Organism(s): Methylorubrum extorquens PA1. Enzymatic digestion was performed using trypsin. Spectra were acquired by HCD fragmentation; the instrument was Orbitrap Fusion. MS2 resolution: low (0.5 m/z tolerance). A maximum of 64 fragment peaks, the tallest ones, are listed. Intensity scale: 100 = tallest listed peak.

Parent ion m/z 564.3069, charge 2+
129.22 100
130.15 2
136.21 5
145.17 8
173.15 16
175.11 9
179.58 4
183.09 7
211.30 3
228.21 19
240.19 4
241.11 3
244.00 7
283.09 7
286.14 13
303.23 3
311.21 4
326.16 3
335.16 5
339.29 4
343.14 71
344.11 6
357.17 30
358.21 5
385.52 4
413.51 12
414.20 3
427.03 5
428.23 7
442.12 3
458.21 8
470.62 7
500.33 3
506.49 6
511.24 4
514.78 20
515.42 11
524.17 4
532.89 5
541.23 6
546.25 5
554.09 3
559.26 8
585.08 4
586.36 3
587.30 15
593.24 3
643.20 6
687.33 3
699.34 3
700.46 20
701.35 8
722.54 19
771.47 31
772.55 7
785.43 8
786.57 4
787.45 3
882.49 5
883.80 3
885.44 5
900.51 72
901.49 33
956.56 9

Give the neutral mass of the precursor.
Take the m/z, subtract 1.00728, multiply what remains by 2, and you get 1126.599 Da.

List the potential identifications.
VKEALEDPAR (99%)

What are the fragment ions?
175.11 is y1+ | 211.30 is b2-NH3+ | 228.21 is b2+ | 326.16 is y3-NH3+ | 339.29 is b3-H2O+ | 343.14 is y3+ | 357.17 is b3+ | 358.21 is b3+ M+1 | 428.23 is b4+ | 458.21 is y4+ | 514.78 is y9++ | 587.30 is y5+ | 700.46 is y6+ | 701.35 is y6+ M+1 | 771.47 is y7+ | 772.55 is y7+ M+1 | 785.43 is b7+ | 786.57 is b7+ M+1 | 900.51 is y8+ | 901.49 is y8+ M+1

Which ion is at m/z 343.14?
m/z 343.14 = y3+; the last 3 residues (PAR), charge 1+.